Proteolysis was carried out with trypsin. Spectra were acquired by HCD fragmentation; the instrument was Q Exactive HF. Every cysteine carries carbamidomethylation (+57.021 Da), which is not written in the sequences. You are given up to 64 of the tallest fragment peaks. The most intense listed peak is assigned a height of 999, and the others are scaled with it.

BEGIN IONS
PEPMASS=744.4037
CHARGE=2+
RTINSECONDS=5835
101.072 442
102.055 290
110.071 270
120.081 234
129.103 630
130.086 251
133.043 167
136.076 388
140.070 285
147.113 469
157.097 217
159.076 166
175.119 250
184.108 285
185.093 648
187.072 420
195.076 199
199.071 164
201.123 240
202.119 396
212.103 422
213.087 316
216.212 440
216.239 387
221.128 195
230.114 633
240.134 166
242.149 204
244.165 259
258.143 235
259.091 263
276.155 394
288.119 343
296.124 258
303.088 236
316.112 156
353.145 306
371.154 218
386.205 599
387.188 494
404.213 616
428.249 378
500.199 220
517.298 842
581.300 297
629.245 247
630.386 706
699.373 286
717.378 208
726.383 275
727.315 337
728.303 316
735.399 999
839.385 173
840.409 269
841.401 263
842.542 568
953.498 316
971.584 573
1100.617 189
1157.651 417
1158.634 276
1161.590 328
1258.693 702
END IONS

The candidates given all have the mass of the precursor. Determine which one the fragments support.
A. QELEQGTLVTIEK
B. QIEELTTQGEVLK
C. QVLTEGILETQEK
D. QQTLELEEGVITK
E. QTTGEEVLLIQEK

Chosen: E (QTTGEEVLLIQEK).

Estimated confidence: 99%
Assignments: 147.113 y1 +K | 276.155 y2 +E | 404.213 y3 +Q | 517.298 y4 +I | 630.386 y5 +L | 842.542 y7 +VL | 971.584 y8 +E | 1100.617 y9 +E | 1157.651 y10 +G | 1258.693 y11 +T | 230.114 b2 +QT | 129.103 y1-H2O | 130.086 y1-NH3 | 258.143 y2-H2O | 386.205 y3-H2O | 387.188 y3-NH3 | 212.103 b2-H2O | 213.087 b2-NH3 | 371.154 b4-NH3 | 500.199 b5-NH3 | 629.245 b6-NH3 | 727.315 b7-H2O | 728.303 b7-NH3 | 840.409 b8-H2O | 841.401 b8-NH3 | 953.498 b9-H2O | 101.072 a1 | 202.119 a2 | 735.399 p-H2O^2+ | 159.076 int. TG | 187.072 int. GE | 242.149 int. IQ | 259.091 int. EE | 288.119 int. TGE | 316.112 int. GEE | 102.055 immonium E